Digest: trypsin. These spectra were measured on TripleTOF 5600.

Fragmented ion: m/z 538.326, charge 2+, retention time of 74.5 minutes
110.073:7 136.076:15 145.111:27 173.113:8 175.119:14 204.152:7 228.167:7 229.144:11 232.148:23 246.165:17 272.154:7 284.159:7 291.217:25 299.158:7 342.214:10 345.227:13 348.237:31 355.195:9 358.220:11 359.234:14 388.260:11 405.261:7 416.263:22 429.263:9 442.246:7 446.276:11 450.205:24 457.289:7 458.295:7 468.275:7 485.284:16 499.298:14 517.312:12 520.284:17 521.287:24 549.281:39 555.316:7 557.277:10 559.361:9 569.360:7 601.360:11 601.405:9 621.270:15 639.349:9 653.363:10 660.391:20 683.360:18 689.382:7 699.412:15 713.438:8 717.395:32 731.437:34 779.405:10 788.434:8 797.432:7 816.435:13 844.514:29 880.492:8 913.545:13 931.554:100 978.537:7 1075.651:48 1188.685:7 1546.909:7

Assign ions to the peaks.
{"y1": 175.119, "y3": 359.234, "y4": 446.276, "y5": 559.361, "y6": 660.391, "y7": 731.437, "y8": 844.514, "b2": 345.227, "b3": 416.263, "b4": 517.312, "y3-NH3": 342.214, "y7-H2O": 713.438, "b4-H2O": 499.298, "b6-H2O": 699.412, "a3": 388.260, "intact tag": 145.111}

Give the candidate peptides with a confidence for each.
[iTRAQ4plex]-SIATLSLAR
Confidence: very high, 99%

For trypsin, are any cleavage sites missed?
The peptide contains none.

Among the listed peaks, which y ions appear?
y1, y3, y4, y5, y6, y7 and y8.

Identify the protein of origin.
Ancillary SecYEG translocon subunit (DN052_16090, A0A2W1KBH7), residues 120 to 128.